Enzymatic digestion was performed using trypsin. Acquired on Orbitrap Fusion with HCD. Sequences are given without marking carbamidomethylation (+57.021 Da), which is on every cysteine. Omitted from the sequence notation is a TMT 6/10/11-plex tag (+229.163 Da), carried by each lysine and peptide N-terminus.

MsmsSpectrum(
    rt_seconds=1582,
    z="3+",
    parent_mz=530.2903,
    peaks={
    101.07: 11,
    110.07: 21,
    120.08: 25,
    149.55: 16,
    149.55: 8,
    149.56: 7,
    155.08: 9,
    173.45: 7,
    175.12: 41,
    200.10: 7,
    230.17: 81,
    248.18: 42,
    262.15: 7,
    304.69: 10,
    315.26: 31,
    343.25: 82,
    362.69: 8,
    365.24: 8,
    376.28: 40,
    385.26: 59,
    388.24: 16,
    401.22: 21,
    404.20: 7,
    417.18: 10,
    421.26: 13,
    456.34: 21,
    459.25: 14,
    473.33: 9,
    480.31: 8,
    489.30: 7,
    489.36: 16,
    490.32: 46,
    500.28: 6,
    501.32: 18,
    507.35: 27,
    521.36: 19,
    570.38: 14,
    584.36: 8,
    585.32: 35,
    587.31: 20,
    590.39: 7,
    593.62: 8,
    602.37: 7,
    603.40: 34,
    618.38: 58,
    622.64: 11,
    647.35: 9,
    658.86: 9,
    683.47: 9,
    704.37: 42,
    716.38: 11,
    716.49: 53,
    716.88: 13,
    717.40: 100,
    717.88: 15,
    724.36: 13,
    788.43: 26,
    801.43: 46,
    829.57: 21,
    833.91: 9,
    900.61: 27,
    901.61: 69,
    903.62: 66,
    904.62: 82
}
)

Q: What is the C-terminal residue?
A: Arginine, written R.

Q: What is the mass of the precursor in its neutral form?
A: 1587.849 Da; that is (m/z − 1.00728) times 3.

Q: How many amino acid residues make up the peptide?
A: It contains 13 residues.

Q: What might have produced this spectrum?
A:
1. GTITDAPGFDPLR, 0.99

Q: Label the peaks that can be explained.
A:
717.40	b5+
230.17	intact tag
385.26	y3+
801.43	y7+
704.37	y6+
175.12	y1+
788.43	b6+
120.08	immonium F
401.22	y7++
501.32	b3+
388.24	b2+
417.18	int. PGFD
473.33	a3+
647.35	y5+
584.36	b4-H2O+
602.37	b4+
500.28	y4+